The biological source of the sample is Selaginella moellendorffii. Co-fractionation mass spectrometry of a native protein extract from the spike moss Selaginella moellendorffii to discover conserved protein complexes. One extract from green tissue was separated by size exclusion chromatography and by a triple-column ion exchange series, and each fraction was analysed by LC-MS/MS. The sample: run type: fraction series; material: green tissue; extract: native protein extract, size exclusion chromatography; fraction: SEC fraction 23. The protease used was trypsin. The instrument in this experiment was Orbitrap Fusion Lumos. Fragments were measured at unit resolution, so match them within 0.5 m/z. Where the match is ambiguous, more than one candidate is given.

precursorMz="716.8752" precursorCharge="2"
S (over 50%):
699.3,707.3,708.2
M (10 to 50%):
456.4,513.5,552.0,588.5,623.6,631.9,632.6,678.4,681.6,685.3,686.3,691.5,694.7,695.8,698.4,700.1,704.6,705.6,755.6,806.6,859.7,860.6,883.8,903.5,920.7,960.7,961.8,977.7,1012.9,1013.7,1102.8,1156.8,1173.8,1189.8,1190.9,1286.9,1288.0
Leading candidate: GLSYEQNQGPVLK [0.99]
Modified residues: none | Molecular formula: C63H101N17O21 | Theoretical neutral mass: 1431.7358 Da | Explained intensity: 40% | Backbone bonds with an ion: 8 of 12
Ions assigned: 456.4 y4; 513.5 y5; 588.5 y10²⁺; 678.4 b6; 708.2 precursor-H2O²⁺; 755.6 y7; 883.8 y8; 903.5 b8-NH3; 920.7 b8; 977.7 b9; 1012.9 y9; 1013.7 y9 M+1; 1156.8 b11-NH3; 1173.8 b11; 1286.9 b12; 1288.0 b12 M+1